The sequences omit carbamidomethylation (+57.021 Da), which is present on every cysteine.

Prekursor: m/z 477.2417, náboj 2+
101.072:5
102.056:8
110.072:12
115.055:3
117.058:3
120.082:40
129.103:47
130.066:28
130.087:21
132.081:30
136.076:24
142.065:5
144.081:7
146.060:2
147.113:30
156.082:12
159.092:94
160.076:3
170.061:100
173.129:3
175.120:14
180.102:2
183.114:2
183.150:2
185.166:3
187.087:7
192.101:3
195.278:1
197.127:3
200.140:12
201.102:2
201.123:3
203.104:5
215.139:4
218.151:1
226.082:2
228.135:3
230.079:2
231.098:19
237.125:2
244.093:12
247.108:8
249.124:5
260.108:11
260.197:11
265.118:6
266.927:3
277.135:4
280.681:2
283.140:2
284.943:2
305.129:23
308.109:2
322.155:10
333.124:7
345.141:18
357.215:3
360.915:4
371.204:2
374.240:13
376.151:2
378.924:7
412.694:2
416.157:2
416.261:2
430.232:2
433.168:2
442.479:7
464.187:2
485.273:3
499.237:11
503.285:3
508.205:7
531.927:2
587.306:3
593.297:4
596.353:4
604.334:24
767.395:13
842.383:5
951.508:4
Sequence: WYTENIK
Chance of being right: 99%
Calculated mass: 952.4654 Da
Precursor mass error: +3.6 ppm
Backbone bonds with an ion: 6 of 6
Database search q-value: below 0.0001
Order not fixed by the main ion series: none
Peak labels: [(147.113, "y1"), (260.197, "y2"), (374.240, "y3"), (503.285, "y4"), (604.334, "y5"), (767.395, "y6"), (129.103, "y1-H2O"), (130.087, "y1-NH3"), (357.215, "y3-NH3"), (485.273, "y4-H2O"), (587.306, "y5-NH3"), (322.155, "a2"), (345.141, "int(TEN)"), (508.205, "int(YTEN)"), (102.056, "immonium E"), (136.076, "immonium Y"), (159.092, "immonium W")]

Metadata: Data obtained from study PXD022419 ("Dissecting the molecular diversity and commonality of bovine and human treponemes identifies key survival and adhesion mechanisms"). The sample: material: cell pellet. The digest was prepared with trypsin. The instrument in this experiment was Q Exactive.